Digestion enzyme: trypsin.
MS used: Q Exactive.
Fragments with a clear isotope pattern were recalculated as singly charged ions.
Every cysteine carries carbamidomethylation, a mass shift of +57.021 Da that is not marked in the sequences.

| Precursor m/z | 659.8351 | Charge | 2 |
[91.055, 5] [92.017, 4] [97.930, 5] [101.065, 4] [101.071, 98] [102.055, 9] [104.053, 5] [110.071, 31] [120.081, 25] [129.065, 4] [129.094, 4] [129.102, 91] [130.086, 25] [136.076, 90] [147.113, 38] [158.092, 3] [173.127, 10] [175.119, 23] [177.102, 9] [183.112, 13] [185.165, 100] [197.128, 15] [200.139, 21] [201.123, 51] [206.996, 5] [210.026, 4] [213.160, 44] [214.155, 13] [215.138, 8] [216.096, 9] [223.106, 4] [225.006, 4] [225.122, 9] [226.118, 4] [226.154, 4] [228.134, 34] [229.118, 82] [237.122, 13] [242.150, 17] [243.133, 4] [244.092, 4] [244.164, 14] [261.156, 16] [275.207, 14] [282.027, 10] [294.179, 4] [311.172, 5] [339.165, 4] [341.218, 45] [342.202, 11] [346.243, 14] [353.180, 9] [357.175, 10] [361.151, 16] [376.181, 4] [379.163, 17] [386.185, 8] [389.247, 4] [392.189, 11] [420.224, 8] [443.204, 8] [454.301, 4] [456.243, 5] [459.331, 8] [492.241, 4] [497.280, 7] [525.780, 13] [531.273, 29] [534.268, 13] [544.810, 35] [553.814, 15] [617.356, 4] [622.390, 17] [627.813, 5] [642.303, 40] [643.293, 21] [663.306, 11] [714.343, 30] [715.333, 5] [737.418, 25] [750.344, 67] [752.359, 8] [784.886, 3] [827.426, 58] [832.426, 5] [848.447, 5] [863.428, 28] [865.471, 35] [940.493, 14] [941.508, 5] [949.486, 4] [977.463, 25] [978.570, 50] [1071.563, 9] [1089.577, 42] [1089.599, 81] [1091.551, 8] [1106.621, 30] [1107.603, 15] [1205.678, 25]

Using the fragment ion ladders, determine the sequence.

Precursor m/z = 659.8351, charge = 2+, neutral mass = 1317.656 Da.

The y ions, taken from the C-terminus, build up from water plus a proton (19.018):
y1 147.113: +128.095 = K
y3 420.224: +273.111 = a gap consistent with C(+57.02) + L/I, or S + W
y4 534.268: +114.044 = N
y5 663.306: +129.038 = E
y6 750.344: +87.038 = S
y7 863.428: +113.084 = L/I
y8 977.463: +114.035 = N
MH+ - last y ion: 341.20 = residues not identified by this step

b-ion ladder, read starting at the N-terminus, from a single proton (1.007):
b2 229.118: +228.111 = a gap consistent with D + L/I, or E + V, or M + P
b3 342.202: +113.084 = L/I
b4 456.243: +114.041 = N

Result: <228.111>LNLSEN<273.111>K, incomplete where a mass is shown. Mass does not tell L from I, so L stands for either.

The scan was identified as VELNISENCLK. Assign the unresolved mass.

228.111: VE, 228.111 by calculation
273.111: C(+57.02)L, 273.115 by calculation
Peptide mass: 1317.660 Da (calculated).

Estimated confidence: 0.99
What each peak is: y1 147.11; y3 420.22; y4 534.27; y5 663.31; y6 750.34; y7 863.43; y8 977.46; b2 229.12; b3 342.20; b4 456.24; y1-H2O 129.10; y1-NH3 130.09; a2 201.12; immonium E 102.06